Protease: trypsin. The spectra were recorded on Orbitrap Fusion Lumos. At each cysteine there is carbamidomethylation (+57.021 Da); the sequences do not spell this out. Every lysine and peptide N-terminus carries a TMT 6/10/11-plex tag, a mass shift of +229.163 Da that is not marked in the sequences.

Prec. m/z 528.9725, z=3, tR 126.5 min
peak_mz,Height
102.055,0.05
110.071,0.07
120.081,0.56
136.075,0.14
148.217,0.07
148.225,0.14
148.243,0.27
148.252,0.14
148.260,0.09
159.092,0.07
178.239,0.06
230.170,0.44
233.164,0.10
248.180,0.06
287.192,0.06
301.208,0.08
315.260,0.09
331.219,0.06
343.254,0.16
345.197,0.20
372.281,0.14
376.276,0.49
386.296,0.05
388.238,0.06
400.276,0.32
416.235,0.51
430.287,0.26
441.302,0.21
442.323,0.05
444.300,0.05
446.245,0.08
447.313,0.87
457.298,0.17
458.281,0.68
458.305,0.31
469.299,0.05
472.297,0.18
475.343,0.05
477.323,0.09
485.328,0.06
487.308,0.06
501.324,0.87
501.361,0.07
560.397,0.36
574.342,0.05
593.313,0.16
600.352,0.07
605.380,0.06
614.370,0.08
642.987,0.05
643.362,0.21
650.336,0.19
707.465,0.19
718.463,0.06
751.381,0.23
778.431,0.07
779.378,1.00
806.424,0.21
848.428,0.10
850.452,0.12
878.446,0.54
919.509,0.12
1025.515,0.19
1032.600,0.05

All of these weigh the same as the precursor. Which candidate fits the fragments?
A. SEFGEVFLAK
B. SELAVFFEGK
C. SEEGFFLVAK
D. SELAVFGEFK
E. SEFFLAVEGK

Final answer: A, SEFGEVFLAK. Matched b and y ions per candidate: 10 for A, 2 for B, 4 for C, 2 for D and 3 for E.

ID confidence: almost certain
Fragment annotation:
mz,ion
102.055,imm. E
120.081,imm. F
230.170,tag ion
376.276,y1
430.287,y2-NH3
446.245,b2
447.313,y2
560.397,y3
593.313,b3
650.336,b4
707.465,y4
751.381,a5
779.378,b5
850.452,a6
878.446,b6
1025.515,b7